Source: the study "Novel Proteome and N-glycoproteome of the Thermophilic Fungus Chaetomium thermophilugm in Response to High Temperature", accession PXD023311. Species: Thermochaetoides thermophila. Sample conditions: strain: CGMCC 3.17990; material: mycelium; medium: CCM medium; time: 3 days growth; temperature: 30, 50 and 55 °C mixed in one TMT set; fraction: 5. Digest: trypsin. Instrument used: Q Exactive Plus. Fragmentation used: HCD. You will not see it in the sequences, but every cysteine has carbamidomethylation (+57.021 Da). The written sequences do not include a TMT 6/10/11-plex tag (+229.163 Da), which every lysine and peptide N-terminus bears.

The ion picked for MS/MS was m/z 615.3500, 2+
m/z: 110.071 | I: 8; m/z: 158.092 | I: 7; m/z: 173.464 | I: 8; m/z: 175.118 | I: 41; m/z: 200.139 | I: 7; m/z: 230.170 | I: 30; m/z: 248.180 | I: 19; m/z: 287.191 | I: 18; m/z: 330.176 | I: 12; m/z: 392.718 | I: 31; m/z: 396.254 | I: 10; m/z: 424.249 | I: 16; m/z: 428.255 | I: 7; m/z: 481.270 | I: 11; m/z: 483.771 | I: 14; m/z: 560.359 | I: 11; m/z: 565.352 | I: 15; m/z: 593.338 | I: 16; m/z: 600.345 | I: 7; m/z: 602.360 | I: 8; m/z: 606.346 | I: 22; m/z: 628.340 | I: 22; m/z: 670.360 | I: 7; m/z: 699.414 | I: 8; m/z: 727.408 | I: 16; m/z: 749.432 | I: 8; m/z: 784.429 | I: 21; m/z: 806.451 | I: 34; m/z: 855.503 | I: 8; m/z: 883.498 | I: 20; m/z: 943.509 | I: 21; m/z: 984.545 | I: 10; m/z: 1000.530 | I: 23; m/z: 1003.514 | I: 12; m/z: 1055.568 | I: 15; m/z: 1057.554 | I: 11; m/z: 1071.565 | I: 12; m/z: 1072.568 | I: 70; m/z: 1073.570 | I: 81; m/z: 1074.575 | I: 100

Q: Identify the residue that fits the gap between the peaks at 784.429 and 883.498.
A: Subtraction gives 99.069, which matches the residue mass of valine (V) (99.068).

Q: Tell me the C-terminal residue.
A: Arginine (R)

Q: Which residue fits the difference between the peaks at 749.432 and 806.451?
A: Taking the difference yields 57.019, in agreement with glycine (G), residue mass 57.021.

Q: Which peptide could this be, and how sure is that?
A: GHGFVGVTAR (99%)

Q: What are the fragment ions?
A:
- 110.071: H immonium
- 158.092: y1-NH3
- 175.118: y1
- 230.170: cleaved tag
- 287.191: b1
- 330.176: y3-NH3
- 392.718: b6++
- 396.254: a2
- 424.249: b2
- 481.270: b3
- 483.771: b8-H2O++
- 600.345: a4
- 602.360: y6
- 606.346: precursor-H2O++
- 628.340: b4
- 699.414: a5
- 727.408: b5
- 749.432: y7
- 784.429: b6
- 806.451: y8
- 855.503: a7
- 883.498: b7
- 943.509: y9
- 984.545: b8